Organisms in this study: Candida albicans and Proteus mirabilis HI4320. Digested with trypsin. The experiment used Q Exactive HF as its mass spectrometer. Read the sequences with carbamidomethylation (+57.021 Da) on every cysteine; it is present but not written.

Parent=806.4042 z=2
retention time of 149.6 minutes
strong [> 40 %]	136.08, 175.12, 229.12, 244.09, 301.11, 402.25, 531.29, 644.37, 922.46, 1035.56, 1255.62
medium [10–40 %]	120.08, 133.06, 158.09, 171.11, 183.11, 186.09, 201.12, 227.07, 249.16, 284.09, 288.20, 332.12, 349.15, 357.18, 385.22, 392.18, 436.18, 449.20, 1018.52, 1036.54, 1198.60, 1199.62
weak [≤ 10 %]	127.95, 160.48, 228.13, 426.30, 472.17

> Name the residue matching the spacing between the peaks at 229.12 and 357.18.
Observed 128.06, residue mass 128.06, matched to glutamine (Q).

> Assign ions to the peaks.
immonium Y 136.08, y(1)-NH3 158.09, y(1) 175.12, QG internal 186.09, a(2) 201.12, NL internal 228.13, b(2) 229.12, DQ internal 244.09, y(2) 288.20, DQG internal 301.11, QGY internal 349.15, b(3) 357.18, y(3)-NH3 385.22, YLD internal 392.18, y(3) 402.25, GYLD internal 449.20, y(4) 531.29, y(5) 644.37, y(7) 922.46, y(8)-NH3 1018.52, y(8) 1035.56, y(9) 1198.60, y(10) 1255.62

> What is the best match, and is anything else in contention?
IDQGYLDYLENLR
Chance of being right: 0.99